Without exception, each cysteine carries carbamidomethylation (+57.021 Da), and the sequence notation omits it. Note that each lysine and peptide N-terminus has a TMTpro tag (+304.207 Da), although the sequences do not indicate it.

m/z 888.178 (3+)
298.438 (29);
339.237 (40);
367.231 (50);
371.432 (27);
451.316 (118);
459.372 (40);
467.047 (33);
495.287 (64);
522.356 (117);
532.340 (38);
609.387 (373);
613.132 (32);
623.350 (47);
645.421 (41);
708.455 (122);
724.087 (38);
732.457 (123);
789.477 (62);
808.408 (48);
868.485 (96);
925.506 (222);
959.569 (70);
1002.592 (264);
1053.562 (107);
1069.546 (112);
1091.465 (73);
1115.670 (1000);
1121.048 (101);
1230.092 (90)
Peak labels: 451.316 is y1, 522.356 is y2, 609.387 is y3, 708.455 is y4, 868.485 is y5, 925.506 is y6, 1053.562 is y7, 532.340 is b2, 645.421 is b3, 732.457 is b4, 789.477 is b5, 1002.592 is b7, 1115.670 is b8, 367.231 is int LPGV, 495.287 is int PGVLQ, 623.350 is int PGVLQQ
Matches: {"LNLSGVNLPGVLQQGCVSAK": 0.99}
Modifications: only the fixed ones
Formula: C104[13C]14H202N28[15N]4O34S
Matched intensity: 80%
Backbone bonds with an ion: 13 of 19
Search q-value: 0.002
Protein's organism: Homo sapiens
Order not shown by the fragments: L1-N2, V6-N7, P9-Q13

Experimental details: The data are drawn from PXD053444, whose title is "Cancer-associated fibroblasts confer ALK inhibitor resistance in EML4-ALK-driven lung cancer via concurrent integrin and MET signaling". The sample was sourced from Homo sapiens. Recorded for this sample: run type: fraction series; extract: whole proteome (no phospho-enrichment); tmt channels: vehicle (DMSO) or ALK inhibitor (AL1), monoculture or coculture with fibroblasts, 4 replicates each; fraction: 04. The digestion used trypsin. MS instrument: Q Exactive.